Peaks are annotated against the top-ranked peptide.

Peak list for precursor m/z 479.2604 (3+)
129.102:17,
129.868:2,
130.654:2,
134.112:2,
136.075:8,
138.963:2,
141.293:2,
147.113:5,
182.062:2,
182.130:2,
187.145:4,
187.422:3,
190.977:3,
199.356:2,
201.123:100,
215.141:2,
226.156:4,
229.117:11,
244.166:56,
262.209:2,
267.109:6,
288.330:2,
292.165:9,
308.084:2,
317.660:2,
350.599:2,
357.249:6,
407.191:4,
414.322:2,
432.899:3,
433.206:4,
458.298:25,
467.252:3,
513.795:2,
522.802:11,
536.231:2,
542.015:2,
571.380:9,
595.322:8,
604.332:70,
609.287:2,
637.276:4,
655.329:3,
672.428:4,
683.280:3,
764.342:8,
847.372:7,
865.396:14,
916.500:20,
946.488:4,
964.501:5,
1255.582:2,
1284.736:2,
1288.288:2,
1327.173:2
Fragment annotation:
y1 +K 147.11
y2 +P 244.17
y3 +I 357.25
y4 +T 458.30
y5 +L 571.38
y6 +T 672.43
y8 +DE 916.50
y9^2 +K 522.80
y10^2 +Y 604.33
b2 +DI 229.12
b6 764.34
b7 +T 865.40
b7^2 433.21
y1-18 129.10
y2-18 226.16
y9-18^2 513.80
y10-18^2 595.32
b7-18 847.37
a2 201.12
internal TL-28 187.15
internal TL 215.14
internal YK 292.17
internal YKD 407.19
internal YKDE 536.23
immonium Y 136.08
Call: DIYKDETLTIPK
How sure: very high
Modified residues: none | Molecular formula: C65H106N14O22 | Error: -0.9 ppm | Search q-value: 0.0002 | Taxon: Schizosaccharomyces pombe

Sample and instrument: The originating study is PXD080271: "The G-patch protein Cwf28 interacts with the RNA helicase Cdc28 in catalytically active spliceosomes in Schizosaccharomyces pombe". This one is from Schizosaccharomyces pombe. The digesting enzyme was trypsin. The peptide ions were fragmented by HCD; the mass spectrometer was LTQ Orbitrap Elite.